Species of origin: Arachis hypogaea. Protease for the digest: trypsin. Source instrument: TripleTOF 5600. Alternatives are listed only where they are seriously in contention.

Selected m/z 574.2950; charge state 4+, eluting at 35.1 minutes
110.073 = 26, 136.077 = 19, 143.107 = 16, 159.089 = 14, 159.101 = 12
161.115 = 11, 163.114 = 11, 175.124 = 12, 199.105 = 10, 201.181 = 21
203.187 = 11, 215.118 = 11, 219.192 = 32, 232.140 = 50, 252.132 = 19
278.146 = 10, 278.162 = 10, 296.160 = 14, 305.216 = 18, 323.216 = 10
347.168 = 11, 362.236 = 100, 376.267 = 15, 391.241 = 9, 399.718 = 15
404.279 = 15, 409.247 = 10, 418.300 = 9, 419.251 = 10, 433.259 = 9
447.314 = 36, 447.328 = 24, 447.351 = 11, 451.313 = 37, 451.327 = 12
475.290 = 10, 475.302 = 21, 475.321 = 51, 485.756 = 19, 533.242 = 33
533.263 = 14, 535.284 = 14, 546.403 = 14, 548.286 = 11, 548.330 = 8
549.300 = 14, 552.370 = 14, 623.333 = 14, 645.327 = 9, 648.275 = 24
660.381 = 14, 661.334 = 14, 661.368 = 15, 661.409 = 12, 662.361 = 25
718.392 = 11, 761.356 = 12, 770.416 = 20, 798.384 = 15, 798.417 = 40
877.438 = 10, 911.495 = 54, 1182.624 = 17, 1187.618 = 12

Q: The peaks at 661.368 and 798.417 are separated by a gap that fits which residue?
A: Observed 137.049, residue mass 137.059, matched to histidine (H).

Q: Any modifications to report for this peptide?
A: The answer is yes: an iTRAQ 8-plex tag on the N-terminus, deamidation on N13 and deamidation on N15.

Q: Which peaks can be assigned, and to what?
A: 232.140 (y2 +GR), 347.168 (y3 +N[Deamidated]), 533.242 (y4 +W), 648.275 (y5 +N[Deamidated]), 761.356 (y6 +L), 419.251 (b1 +[iTRAQ8plex]-N), 661.368 (b3 +QN), 798.417 (b4 +H), 399.718 (b4^2), 911.495 (b5 +L), 660.381 (b9^2), 215.118 (y2-NH3), 296.160 (int. PPT), 409.247 (int. LPPT), 110.073 (H immonium), 159.089 (W immonium)

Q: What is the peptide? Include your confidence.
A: [iTRAQ8plex]-NQNHLPPTLVDLN[Deamidated]WN[Deamidated]GR, 0.99

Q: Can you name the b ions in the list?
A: b1, b3, b4, b5 and b9.

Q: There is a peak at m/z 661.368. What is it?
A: The peak at m/z 661.368 belongs to b3, i.e. the first 3 residues (NQN), charge 1+.

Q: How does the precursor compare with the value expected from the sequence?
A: With a calculated m/z of 574.3012, the error comes to -10.8 ppm.

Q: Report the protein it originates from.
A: Tyrosinase copper-binding domain-containing protein (Ahy_A03g010959, A0A445DP80), residues 247 to 263 (shared; other genes: 1).